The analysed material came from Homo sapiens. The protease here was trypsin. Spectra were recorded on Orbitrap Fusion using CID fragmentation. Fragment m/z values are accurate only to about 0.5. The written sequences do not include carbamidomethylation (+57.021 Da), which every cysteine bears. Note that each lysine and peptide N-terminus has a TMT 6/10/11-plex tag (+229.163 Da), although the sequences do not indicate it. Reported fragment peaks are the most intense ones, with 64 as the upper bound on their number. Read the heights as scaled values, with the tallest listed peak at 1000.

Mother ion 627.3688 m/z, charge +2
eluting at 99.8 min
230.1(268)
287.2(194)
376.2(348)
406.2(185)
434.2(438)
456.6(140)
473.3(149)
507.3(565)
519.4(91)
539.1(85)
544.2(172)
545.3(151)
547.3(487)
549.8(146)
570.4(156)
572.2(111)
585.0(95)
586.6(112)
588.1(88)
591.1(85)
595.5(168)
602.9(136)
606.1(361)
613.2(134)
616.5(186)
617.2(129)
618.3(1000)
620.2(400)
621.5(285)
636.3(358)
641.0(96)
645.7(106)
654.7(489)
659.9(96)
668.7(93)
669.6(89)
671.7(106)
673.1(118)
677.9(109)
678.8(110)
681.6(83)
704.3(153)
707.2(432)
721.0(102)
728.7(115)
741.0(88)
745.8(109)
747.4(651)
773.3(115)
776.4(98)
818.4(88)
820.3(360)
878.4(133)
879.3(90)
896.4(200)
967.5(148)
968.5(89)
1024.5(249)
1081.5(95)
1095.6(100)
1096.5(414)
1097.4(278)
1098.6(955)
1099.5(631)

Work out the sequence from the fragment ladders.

The precursor is at m/z 627.3688, its charge is 2+, and its neutral mass is 1252.723 Da.

y ladder as read from the C-terminus, with water plus a proton (19.018) as the base:
y1 376.2: +357.2 = K(+229.16)
y2 507.3: +131.1 = M
y3 636.3: +129.0 = E
y4 707.2: +70.9 = A
y5 820.3: +113.1 = L/I
y6 967.5: +147.2 = F
From the end of the y ladder to the whole peptide (MH+): 286.2 = G with the terminal +229.16

b series, reading in from the N-terminus, initial value a proton (1.007):
b1 287.2: +286.2 = G with the terminal +229.16
b2 434.2: +147.0 = F
b3 547.3: +113.1 = L/I
b5 747.4: +200.1 = possibly A + E, or L/I + S, or T + V (order not shown)
b6 878.4: +131.0 = M
Step from the final b ion to the whole peptide (MH+ - H2O): 357.3 = K(+229.16)

The match is GFLAEMK (calculated mass 1252.726 Da). The masses do not tell L from I, so that choice is not read from the ladders.

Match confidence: very strong
Identified fragments:
287.2 b1
376.2 y1
406.2 a2
434.2 b2
507.3 y2
519.4 a3
547.3 b3
636.3 y3
707.2 y4
747.4 b5
820.3 y5
878.4 b6
879.3 b6 isotope
967.5 y6
968.5 y6 isotope